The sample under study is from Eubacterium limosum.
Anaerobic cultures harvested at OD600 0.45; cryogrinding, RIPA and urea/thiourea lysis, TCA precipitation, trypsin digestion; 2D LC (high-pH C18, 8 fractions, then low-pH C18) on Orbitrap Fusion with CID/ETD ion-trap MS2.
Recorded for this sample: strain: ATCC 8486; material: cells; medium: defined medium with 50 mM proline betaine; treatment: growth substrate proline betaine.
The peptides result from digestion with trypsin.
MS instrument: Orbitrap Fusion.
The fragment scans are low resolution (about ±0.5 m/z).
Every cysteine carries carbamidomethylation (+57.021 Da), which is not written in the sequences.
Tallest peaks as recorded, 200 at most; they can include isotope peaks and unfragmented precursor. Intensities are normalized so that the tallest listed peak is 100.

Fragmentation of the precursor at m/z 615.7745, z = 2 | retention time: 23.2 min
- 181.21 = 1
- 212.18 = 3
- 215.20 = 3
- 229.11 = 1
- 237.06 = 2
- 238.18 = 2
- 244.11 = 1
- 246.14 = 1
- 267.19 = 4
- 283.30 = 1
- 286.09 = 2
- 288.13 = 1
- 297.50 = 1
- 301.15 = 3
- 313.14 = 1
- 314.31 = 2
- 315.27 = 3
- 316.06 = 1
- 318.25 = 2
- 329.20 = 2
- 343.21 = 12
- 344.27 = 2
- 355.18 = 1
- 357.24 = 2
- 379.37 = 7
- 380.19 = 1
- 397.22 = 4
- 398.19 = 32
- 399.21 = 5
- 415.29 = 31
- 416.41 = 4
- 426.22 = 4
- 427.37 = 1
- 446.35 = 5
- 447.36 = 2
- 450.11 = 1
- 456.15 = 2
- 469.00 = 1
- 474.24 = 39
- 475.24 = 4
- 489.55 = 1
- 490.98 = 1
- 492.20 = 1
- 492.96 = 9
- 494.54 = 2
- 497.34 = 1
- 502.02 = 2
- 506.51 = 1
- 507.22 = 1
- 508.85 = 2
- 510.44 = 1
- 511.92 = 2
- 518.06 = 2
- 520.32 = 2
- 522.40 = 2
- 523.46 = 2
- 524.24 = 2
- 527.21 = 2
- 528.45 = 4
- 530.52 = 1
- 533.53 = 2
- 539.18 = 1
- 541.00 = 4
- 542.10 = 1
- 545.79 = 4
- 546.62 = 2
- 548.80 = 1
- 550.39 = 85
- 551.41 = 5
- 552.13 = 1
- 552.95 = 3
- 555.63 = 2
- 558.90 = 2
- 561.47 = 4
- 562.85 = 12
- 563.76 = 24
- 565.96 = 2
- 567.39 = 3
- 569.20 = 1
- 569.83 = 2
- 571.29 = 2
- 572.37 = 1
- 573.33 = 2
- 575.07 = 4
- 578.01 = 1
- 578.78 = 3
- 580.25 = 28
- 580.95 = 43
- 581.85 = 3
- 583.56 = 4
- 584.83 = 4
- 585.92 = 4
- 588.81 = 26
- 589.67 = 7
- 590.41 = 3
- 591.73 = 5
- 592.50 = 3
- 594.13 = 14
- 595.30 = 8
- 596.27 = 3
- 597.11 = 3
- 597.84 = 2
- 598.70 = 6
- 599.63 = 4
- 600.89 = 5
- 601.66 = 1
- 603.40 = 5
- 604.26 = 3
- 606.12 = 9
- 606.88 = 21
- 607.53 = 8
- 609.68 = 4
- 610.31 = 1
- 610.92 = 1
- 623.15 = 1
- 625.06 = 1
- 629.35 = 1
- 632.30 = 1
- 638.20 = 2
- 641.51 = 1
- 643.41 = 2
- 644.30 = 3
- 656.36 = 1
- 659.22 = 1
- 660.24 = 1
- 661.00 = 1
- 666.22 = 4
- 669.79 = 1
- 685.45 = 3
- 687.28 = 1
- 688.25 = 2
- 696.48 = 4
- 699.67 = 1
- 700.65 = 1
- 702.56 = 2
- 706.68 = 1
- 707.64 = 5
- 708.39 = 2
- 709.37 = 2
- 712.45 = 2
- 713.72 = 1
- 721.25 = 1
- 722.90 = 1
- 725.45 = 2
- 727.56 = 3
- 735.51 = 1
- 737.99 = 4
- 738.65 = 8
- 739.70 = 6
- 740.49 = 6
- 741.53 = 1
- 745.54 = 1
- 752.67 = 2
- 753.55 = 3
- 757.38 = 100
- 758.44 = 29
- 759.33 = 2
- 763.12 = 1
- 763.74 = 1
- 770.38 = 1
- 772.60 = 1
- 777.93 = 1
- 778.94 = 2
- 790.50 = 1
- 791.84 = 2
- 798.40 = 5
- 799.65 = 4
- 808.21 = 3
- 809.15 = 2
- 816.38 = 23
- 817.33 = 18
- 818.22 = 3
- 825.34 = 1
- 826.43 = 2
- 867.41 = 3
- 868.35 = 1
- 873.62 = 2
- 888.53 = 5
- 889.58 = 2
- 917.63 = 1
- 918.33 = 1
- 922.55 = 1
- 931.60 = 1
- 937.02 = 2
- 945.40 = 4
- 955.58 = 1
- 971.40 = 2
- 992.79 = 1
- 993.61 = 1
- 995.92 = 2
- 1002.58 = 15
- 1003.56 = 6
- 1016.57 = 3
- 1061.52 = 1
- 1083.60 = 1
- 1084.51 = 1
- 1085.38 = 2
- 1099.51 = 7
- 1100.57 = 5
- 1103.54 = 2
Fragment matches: 318.25 [y3 +GNK] | 415.29 [y4 +P] | 603.40 [y6 +GM] | 757.38 [y8 +PG] | 888.53 [y9 +M] | 945.40 [y10 +G] | 1002.58 [y11 +G] | 1099.51 [y12 +P] | 550.39 [y12^2] | 286.09 [b3 +MPG] | 343.21 [b4 +G] | 474.24 [b5 +M] | 571.29 [b6 +P] | 816.38 [b9 +GGM] | 798.40 [b9-H2O] | 315.27 [a4] | 606.88 [precursor-H2O^2] | 416.41 [y4+i] | 475.24 [b5+i] | 572.37 [b6+i] | 758.44 [y8+i] | 889.58 [y9+i] | 1003.56 [y11+i] | 1100.57 [y12+i]
Best candidate: MPGGMPGGMPGNK (confident, 99%)
Mods: none
Precursor mass error: -0.9 ppm
Bonds covered: 9 of 12
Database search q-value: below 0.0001
Source protein: Nucleoid-associated protein B2M23_11715 (B2M23_11715, A0A0U3FEL4)
Position in protein: 7-19
Precursor neutral mass: 1229.534 Da
Order not fixed by the main ion series: G8-M9, G11-K13